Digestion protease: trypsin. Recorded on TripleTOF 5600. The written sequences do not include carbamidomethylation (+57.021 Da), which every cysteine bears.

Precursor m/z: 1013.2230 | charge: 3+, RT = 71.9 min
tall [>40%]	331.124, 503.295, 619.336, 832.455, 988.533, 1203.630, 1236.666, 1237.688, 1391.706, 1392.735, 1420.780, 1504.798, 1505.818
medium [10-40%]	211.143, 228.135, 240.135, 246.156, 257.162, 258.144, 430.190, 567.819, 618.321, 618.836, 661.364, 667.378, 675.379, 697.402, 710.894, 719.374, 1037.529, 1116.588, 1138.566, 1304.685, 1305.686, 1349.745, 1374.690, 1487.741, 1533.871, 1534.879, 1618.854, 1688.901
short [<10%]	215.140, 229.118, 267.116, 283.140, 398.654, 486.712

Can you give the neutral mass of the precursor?
3036.647 Da [(m/z − 1.00728) × 3].

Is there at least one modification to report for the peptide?
Modifications to report: none.

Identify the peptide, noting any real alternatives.
SNEVPRVLNGLGIAIISTSQGVLTDKEAR, probability 99%

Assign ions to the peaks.
| m/z | ion |
|---|---|
| 246.16 | y2 |
| 503.30 | y4 |
| 618.32 | y5 |
| 719.37 | y6 |
| 832.46 | y7 |
| 988.53 | y9 |
| 1116.59 | y10 |
| 1203.63 | y11 |
| 1304.69 | y12 |
| 1391.71 | y13 |
| 1504.80 | y14 |
| 1688.90 | y16 |
| 331.12 | b3 |
| 430.19 | b4 |
| 1236.67 | b12 |
| 618.84 | b12^2+ |
| 1349.75 | b13 |
| 675.38 | b13^2+ |
| 1420.78 | b14 |
| 710.89 | b14^2+ |
| 1533.87 | b15 |
| 1374.69 | y13-NH3 |
| 1487.74 | y14-NH3 |
| 215.14 | internal LT |
| 228.14 | internal LN |
| 229.12 | internal EV |
| 240.14 | internal KE-H2O |
| 258.14 | internal KE |
| 1305.69 | y12 iso1 |
| 1534.88 | b15 iso1 |

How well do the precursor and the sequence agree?
The m/z calculates to 1013.2262, so the error is -3.2 ppm.

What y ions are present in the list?
y2, y4, y5, y6, y7, y9, y10, y11, y12, y13, y14 and y16.

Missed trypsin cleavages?
2 (after R6 and K26).

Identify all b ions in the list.
b3, b4, b12, b13, b14 and b15.